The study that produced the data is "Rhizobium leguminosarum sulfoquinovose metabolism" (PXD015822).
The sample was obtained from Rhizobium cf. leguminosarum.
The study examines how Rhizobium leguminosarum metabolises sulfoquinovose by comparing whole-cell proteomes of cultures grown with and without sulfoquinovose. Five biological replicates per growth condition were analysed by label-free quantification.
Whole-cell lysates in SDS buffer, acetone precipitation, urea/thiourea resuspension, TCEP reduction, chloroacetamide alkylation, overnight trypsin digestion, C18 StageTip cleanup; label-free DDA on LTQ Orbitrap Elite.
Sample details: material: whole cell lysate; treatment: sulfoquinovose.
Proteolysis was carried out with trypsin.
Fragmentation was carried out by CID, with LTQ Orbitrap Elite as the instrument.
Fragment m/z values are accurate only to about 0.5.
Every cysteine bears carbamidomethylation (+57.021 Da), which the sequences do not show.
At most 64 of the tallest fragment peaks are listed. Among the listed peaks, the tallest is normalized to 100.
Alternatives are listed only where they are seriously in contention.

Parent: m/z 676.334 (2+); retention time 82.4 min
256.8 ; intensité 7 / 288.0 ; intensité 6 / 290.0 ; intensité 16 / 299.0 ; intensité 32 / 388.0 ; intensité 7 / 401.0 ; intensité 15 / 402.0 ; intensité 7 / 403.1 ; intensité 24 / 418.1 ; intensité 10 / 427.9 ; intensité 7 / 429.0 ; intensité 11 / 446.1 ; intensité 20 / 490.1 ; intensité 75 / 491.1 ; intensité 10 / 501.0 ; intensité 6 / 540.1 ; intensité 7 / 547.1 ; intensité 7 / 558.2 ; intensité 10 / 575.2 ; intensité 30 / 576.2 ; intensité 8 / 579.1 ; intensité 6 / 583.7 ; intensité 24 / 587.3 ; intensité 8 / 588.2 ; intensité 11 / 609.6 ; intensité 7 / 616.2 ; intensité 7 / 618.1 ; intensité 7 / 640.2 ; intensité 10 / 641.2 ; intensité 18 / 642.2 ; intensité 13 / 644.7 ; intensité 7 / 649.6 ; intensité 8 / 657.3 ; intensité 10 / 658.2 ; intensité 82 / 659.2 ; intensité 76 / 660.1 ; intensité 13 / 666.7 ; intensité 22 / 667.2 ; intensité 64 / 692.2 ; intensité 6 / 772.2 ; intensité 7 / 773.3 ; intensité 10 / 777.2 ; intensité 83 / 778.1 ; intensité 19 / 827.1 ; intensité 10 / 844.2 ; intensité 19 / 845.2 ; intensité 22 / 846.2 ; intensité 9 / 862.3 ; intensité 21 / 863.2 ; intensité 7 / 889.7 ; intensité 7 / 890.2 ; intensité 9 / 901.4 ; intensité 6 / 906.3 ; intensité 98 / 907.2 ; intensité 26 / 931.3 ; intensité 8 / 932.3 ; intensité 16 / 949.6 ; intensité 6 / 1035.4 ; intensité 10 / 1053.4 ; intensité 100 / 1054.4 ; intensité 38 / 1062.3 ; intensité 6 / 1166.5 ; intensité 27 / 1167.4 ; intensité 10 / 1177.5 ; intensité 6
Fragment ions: 290.0 -> y2 +DR, 403.1 -> y3 +L, 490.1 -> y4 +S, 777.2 -> y6 +TW, 906.3 -> y7 +E, 1053.4 -> y8 +F, 1166.5 -> y9 +L, 583.7 -> y9++, 641.2 -> y10++ +N, 299.0 -> b3 +ANL, 446.1 -> b4 +F, 575.2 -> b5 +E, 862.3 -> b7 +TW, 1062.3 -> b9 +SL, 1177.5 -> b10 +D, 1035.4 -> y8-H2O, 429.0 -> b4-NH3, 558.2 -> b5-NH3, 658.2 -> b6-H2O, 844.2 -> b7-H2O, 845.2 -> b7-NH3, 931.3 -> b8-H2O, 932.3 -> b8-NH3, 418.1 -> a4, 547.1 -> a5, 667.2 -> precursor-H2O++, 491.1 -> y4 isotope, 576.2 -> b5 isotope, 778.1 -> y6 isotope, 846.2 -> b7-NH3 isotope, 863.2 -> b7 isotope, 907.2 -> y7 isotope, 1054.4 -> y8 isotope, 1167.4 -> y9 isotope
ID: ANLFETWSLDR 0.99
Formula: C61H90N16O19; Bonds covered: 9 of 10; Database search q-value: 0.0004; Residues the ladder does not order: T6-W7